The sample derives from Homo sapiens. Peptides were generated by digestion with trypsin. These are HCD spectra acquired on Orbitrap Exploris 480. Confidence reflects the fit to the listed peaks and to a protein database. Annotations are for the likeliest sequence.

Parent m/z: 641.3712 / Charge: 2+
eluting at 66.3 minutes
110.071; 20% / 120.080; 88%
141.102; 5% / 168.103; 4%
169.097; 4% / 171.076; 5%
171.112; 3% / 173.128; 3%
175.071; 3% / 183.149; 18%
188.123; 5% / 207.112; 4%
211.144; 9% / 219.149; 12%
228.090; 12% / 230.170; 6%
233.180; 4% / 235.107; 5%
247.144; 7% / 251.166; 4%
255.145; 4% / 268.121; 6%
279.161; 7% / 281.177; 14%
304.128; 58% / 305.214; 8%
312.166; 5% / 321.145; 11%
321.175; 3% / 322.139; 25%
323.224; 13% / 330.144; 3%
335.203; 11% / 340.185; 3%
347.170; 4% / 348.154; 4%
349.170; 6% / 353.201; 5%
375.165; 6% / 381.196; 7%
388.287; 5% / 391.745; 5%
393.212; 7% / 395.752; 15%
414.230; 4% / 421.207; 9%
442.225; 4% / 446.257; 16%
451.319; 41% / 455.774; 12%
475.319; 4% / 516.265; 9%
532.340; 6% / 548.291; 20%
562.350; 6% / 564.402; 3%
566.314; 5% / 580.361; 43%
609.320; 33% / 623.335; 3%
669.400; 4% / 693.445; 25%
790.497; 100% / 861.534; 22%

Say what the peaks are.
451.319 y1, 580.361 y2, 693.445 y3, 790.497 y4, 395.752 y4²⁺, 861.534 y5, 175.071 b2, 322.139 b3, 421.207 b4, 562.350 y2-H2O, 304.128 b3-H2O, 393.212 a4, 141.102 AP-CO internal, 169.097 AP internal, 171.112 VA internal, 183.149 PL-CO internal, 207.112 SF-CO internal, 211.144 PL internal, 219.149 FV-CO internal, 235.107 SF internal, 247.144 FV internal, 340.185 PLE internal, 120.080 Imm-F, 305.214 cleaved tag

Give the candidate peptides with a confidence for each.
SSFVAPLEK[TMTpro] 99%

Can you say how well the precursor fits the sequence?
-1.8 ppm, based on a calculated m/z of 641.3723.